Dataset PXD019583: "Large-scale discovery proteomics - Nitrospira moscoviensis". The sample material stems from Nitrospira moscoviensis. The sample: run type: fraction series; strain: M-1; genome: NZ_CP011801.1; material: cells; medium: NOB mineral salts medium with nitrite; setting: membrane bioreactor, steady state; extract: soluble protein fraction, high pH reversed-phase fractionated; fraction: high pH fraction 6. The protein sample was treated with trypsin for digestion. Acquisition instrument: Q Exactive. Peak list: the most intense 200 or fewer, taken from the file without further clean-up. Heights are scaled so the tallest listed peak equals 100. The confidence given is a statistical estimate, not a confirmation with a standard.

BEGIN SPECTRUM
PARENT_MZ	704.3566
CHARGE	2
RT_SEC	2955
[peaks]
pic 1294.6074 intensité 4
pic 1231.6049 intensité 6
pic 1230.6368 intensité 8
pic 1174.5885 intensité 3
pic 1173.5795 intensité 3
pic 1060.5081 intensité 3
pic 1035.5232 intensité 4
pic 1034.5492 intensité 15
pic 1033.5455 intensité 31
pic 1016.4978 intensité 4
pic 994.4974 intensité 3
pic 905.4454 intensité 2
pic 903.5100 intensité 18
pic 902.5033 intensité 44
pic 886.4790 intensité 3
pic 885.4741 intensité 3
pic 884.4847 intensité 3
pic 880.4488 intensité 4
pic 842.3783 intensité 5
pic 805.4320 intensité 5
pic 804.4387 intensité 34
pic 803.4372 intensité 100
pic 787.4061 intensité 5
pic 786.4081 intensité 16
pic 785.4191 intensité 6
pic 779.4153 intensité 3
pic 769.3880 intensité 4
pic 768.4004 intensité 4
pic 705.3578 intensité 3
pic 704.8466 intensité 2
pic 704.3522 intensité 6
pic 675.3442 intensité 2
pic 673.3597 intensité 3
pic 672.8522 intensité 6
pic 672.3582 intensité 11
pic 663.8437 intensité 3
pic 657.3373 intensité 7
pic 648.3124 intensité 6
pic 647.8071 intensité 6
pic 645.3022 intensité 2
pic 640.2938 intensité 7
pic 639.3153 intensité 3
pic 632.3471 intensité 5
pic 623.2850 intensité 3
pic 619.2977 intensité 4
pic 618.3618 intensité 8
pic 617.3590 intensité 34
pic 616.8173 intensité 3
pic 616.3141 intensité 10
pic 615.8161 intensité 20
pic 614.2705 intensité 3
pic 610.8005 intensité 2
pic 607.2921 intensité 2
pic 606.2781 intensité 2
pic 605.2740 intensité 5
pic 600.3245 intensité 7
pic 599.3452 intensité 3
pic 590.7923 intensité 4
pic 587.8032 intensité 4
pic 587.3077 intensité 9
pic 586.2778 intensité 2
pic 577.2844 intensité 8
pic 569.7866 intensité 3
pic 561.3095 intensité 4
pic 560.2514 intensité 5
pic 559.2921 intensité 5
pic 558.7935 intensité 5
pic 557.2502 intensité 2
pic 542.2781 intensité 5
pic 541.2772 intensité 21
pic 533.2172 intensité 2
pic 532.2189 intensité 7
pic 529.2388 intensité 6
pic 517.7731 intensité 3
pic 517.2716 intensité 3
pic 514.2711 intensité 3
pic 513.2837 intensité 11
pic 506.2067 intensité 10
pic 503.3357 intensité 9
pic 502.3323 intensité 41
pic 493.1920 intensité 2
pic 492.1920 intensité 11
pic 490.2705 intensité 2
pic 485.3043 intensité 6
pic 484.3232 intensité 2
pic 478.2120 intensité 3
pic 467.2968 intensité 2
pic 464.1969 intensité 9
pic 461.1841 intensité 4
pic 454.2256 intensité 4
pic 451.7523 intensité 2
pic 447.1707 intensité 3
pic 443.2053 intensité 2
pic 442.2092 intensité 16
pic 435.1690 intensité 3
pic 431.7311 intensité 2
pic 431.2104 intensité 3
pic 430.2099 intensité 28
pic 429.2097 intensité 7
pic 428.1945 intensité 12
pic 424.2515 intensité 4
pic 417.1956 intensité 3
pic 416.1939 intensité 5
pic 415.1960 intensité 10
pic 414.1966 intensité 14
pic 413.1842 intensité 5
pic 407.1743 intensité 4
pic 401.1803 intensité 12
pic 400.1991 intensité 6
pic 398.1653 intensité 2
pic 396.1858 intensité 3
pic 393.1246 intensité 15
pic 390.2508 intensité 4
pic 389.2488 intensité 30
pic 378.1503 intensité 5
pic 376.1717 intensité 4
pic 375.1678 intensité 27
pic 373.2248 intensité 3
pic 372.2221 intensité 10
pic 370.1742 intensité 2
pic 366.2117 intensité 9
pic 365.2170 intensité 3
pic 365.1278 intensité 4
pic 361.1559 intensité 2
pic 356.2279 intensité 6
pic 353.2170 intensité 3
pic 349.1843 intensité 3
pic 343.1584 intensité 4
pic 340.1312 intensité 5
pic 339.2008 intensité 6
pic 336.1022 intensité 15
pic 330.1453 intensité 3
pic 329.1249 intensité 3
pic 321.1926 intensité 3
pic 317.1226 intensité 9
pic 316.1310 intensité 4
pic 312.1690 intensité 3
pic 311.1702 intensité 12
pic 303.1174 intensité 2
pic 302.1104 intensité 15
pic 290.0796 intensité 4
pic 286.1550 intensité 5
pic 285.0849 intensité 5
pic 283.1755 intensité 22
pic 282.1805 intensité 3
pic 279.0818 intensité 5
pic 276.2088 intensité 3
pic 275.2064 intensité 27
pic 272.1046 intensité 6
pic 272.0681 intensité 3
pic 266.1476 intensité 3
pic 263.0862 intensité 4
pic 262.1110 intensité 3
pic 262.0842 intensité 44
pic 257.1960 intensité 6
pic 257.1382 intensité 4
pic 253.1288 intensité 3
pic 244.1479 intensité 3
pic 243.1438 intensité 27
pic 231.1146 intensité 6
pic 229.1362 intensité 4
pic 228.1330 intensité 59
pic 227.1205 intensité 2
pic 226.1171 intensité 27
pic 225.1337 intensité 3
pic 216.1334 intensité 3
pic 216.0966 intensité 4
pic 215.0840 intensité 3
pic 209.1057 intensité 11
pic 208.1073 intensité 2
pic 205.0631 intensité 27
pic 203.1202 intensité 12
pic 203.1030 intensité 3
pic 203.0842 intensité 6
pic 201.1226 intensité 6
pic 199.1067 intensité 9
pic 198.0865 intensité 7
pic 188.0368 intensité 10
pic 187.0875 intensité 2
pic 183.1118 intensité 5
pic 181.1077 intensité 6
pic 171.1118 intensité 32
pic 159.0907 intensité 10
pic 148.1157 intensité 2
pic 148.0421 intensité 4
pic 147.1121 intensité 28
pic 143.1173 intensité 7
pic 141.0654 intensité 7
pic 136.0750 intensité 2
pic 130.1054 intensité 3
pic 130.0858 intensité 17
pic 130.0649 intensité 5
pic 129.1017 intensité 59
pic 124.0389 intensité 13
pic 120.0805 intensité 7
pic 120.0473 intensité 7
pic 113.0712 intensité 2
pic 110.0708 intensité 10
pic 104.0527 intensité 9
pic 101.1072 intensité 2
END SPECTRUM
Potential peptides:
1. LGGM(+15.99)MVWDLNKK (99%)
PTMs: oxidation on M4 | Theoretical neutral mass: 1406.7050 Da | Precursor mass error: -4.5 ppm | Explained intensity: 64% | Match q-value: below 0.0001 | Stretches of unproven order: L1-G2
Fragment assignments: Imm-K at 101.1072, Imm-M at 104.0527, y1-H2O+ at 129.1017, y1-NH3+ at 130.0858, y1-H2O+ iso1 at 130.1054, a2+ at 143.1173, y1+ at 147.1121, y1+ iso1 at 148.1157, Imm-W at 159.0907, b2+ at 171.1118, internal MV-CO at 203.1202, internal GM(+15.99) at 205.0631, b3+ at 228.1330, b3+ iso1 at 229.1362, internal MV at 231.1146, internal NK at 243.1438, internal NK iso1 at 244.1479, y2-H2O+ at 257.1960, internal GGM(+15.99) at 262.0842, internal GGM(+15.99) iso1 at 263.0862, y2+ at 275.2064, y2+ iso1 at 276.2088, internal M(+15.99)M at 279.0818, internal VW at 286.1550, internal WD at 302.1104, b4-CH4SO+ at 311.1702, internal GM(+15.99)M at 336.1022, internal DLN at 343.1584, internal LNK at 356.2279, y3-NH3+ at 372.2221, y3-NH3+ iso1 at 373.2248, b4+ at 375.1678, b4+ iso1 at 376.1717, internal M(+15.99)MV at 378.1503, y3+ at 389.2488, y3+ iso1 at 390.2508, internal GGM(+15.99)M at 393.1246, internal VWD at 401.1803, internal WDL at 415.1960, internal MVW at 417.1956, internal GM(+15.99)MV at 435.1690, b5-CH4SO+ at 442.2092, y7++ at 451.7523, a5+ at 478.2120, y4-H2O+ at 484.3232, y4-NH3+ at 485.3043, y4+ at 502.3323, y4+ iso1 at 503.3357, b5+ at 506.2067, y8++ at 517.2716, y8++ iso1 at 517.7731, internal WDLN at 529.2388, internal MVWD at 532.2189, internal MVWD iso1 at 533.2172, b6-CH4SO+ at 541.2772, b6-CH4SO+ iso1 at 542.2781, y9-CH4SO++ at 558.7935, y9-CH4SO++ iso1 at 559.2921, a6+ at 577.2844, y10-CH4SO++ at 587.3077, y9++ at 590.7923, y5-H2O+ at 599.3452, b6+ at 605.2740, b6+ iso1 at 606.2781, y5+ at 617.3590, y5+ iso1 at 618.3618, y10++ at 619.2977, precursor-CH4SO++ at 672.3582, precursor++ at 704.3522, y6-H2O+ at 785.4191, y6-NH3+ at 786.4081, y6-NH3+ iso1 at 787.4061, y6+ at 803.4372, y6+ iso1 at 804.4387, b8-CH4SO+ at 842.3783, y7-NH3+ at 885.4741, y7-NH3+ iso1 at 886.4790, y7+ at 902.5033, y7+ iso1 at 903.5100, y8+ at 1033.5455, y8+ iso1 at 1034.5492